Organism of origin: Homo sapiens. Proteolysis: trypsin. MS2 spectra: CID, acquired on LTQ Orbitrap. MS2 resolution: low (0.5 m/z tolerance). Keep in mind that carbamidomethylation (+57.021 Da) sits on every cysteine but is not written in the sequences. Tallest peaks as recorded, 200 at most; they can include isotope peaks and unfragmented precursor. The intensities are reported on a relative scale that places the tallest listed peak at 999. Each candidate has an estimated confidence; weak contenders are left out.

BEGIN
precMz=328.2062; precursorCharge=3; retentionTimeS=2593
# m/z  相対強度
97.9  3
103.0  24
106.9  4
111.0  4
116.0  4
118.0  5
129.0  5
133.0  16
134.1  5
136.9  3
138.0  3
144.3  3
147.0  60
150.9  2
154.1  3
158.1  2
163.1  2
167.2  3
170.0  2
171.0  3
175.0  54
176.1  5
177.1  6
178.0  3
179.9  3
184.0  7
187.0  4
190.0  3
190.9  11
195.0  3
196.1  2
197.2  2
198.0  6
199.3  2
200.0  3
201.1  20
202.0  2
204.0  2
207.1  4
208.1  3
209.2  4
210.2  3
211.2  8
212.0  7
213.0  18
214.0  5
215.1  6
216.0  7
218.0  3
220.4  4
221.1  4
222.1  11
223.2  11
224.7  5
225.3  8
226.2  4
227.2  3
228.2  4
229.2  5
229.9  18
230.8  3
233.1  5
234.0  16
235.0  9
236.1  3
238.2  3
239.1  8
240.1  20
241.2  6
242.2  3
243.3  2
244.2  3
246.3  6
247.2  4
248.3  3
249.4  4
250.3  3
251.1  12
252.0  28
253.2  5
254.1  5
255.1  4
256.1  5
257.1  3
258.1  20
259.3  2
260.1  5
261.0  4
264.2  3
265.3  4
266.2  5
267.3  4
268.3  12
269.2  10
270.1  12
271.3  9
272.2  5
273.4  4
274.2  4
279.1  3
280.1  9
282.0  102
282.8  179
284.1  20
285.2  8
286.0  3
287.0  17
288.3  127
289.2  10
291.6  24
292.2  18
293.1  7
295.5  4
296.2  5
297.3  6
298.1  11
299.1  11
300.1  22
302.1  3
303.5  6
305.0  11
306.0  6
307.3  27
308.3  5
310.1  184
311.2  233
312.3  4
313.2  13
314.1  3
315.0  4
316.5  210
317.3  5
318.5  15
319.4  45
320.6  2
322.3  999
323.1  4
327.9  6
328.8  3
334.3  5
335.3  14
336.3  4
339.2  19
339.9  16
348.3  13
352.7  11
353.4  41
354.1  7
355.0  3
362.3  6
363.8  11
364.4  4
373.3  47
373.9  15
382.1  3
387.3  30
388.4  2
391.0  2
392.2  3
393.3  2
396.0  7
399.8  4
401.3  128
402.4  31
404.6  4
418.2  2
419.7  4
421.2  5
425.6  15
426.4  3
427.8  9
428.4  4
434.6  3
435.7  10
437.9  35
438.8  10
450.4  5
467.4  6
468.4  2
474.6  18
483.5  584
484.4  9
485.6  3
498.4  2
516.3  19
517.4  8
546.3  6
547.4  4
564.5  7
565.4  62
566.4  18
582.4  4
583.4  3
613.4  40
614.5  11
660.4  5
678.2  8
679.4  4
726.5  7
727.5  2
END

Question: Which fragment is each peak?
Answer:
175.0: y1 +R
288.3: y2 +L
401.3: y3 +L
613.4: y5 +PD
307.3: y5^2
291.6: b5^2
353.4: b3-17
565.4: b5-17
282.8: b5-18^2
322.3: precursor-18^3
402.4: y3 13C
566.4: b5-17 13C
614.5: y5 13C

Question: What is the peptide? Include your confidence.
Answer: QKLPDLLR (prob. 99%)

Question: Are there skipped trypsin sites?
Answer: The sequence shows 1: after K2.

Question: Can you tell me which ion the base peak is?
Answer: Assignment for m/z 322.3: precursor-18^3, i.e. the whole peptide after loss of water.

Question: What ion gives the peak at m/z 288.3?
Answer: m/z 288.3 is assigned as y2, that is, the last 2 residues (LR), charge 1+.

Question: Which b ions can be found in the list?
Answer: b5.